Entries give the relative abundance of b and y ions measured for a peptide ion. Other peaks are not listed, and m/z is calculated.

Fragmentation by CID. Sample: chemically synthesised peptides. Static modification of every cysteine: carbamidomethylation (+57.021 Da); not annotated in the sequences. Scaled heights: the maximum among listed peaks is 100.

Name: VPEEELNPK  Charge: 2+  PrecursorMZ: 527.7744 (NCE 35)
197.1284; 2 [b2]
244.1656; 4 [y2]
326.1711; 1 [b3]
358.2085; 3 [y3]
455.2137; 1 [b4]
471.2926; 3 [y4]
478.2402; 100 [y8 2+]
584.2562; 1 [b5]
600.3351; 3 [y5]
729.3777; 6 [y6]
811.3832; 2 [b7]
858.4203; 9 [y7]
955.4731; 3 [y8]

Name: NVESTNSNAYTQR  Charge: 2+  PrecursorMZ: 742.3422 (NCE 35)
214.1186; 11 [b2]
303.1775; 15 [y2]
343.1612; 34 [b3]
404.2252; 100 [y3]
430.1932; 11 [b4]
531.2409; 5 [b5]
567.2885; 100 [y4]
635.7866; 91 [y11 2+]
638.3256; 37 [y5]
645.2839; 17 [b6]
685.3207; 12 [y12 2+]
732.3159; 14 [b7]
752.3686; 40 [y6]
839.4006; 58 [y7]
846.3588; 11 [b8]
917.3959; 46 [b9]
953.4435; 62 [y8]
1054.4912; 43 [y9]
1080.4592; 54 [b10]
1141.5232; 98 [y10]
1181.5070; 12 [b11]
1270.5658; 75 [y11]
1309.5656; 14 [b12]

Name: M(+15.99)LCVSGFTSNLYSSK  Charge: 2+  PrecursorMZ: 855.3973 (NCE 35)
261.1267; 5 [b2]
321.1768; 14 [y3]
421.1574; 23 [b3]
484.2402; 17 [y4]
520.2258; 14 [b4]
552.2720; 4 [y10 2+]
595.7880; 3 [y11 2+]
597.3243; 8 [y5]
607.2578; 13 [b5]
664.2793; 6 [b6]
711.3672; 11 [y6]
725.3376; 17 [y13 2+]
798.3992; 25 [y7]
811.3477; 18 [b7]
899.4469; 46 [y8]
912.3954; 8 [b8]
999.4274; 3 [b9]
1046.5153; 21 [y9]
1103.5367; 58 [y10]
1113.4703; 3 [b10]
1190.5688; 100 [y11]
1226.5544; 14 [b11]
1289.6372; 31 [y12]
1389.6177; 13 [b12]
1449.6678; 26 [y13]
1476.6498; 4 [b13]
1563.6818; 3 [b14]

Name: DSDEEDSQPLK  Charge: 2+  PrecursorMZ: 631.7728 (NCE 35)
203.0663; 5 [b2]
260.1969; 4 [y2]
318.0932; 8 [b3]
357.2496; 100 [y3]
447.1358; 19 [b4]
473.2298; 1 [y8 2+]
485.3082; 14 [y4]
530.7433; 20 [y9 2+]
572.3402; 25 [y5]
574.2593; 5 [y10 2+]
576.1784; 26 [b5]
687.3672; 55 [y6]
691.2053; 16 [b6]
778.2374; 12 [b7]
816.4098; 60 [y7]
906.2959; 69 [b8]
945.4524; 21 [y8]
1003.3487; 2 [b9]
1060.4794; 19 [y9]
1116.4327; 29 [b10]

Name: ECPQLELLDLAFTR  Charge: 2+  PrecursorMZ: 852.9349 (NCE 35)
276.1666; 2 [y2]
290.0805; 4 [b2]
423.2350; 19 [y3]
494.2722; 17 [y4]
515.1918; 1 [b4]
607.3562; 10 [y5]
628.2759; 4 [b5]
708.3983; 100 [y12 2+]
722.3832; 32 [y6]
757.3185; 5 [b6]
788.4136; 1 [y13 2+]
835.4672; 27 [y7]
870.4026; 5 [b7]
948.5513; 27 [y8]
983.4866; 10 [b8]
1077.5939; 26 [y9]
1098.5135; 3 [b9]
1190.6780; 10 [y10]
1211.5977; 6 [b10]
1282.6348; 9 [b11]
1415.7893; 23 [y12]
1429.7031; 2 [b12]